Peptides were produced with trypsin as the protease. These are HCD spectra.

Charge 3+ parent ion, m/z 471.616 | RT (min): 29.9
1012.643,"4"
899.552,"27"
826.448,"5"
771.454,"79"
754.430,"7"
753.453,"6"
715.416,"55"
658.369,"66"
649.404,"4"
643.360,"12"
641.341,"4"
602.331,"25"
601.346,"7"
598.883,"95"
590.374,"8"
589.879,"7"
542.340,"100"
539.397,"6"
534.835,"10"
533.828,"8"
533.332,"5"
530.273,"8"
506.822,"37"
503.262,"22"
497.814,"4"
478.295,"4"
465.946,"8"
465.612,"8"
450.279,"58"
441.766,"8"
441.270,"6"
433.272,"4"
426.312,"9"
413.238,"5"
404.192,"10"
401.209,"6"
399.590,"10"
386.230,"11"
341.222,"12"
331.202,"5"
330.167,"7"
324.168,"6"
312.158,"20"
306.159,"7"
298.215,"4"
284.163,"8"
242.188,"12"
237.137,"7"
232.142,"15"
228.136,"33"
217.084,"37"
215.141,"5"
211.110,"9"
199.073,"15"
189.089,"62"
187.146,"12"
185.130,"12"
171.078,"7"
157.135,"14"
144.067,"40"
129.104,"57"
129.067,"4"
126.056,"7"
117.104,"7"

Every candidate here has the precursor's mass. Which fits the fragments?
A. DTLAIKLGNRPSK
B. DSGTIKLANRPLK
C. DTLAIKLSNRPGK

DTLAIKLGNRPSK, listed as A. Matched b and y fragment ions: 15 for A, 1 for B and 13 for C.

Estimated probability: 0.99
Peak identities: y1-H2O (129.104) | internal-LA-CO (157.135) | internal-LA (185.130) | internal-TL-CO (187.146) | a2 (189.089) | b2-H2O (199.073) | internal-TL (215.141) | b2 (217.084) | internal-IK (242.188) | internal-LAI (298.215) | b3-H2O (312.158) | b3 (330.167) | y3 (331.202) | y7++ (386.230) | y11+++ (399.590) | b4 (401.209) | internal-LAIK (426.312) | y12+++ (433.272) | y8-H2O++ (441.270) | y8-NH3++ (441.766) | y8++ (450.279) | parent-H2O+++ (465.612) | parent-NH3+++ (465.946) | y9-H2O++ (497.814) | y9++ (506.822) | y10-H2O++ (533.332) | y10-NH3++ (533.828) | y10++ (542.340) | y11-H2O++ (589.879) | y11-NH3++ (590.374) | y11++ (598.883) | y5 (601.346) | y6-NH3 (641.341) | y12++ (649.404) | y6 (658.369) | y7-NH3 (754.430) | y7 (771.454) | y8 (899.552) | y9 (1012.643)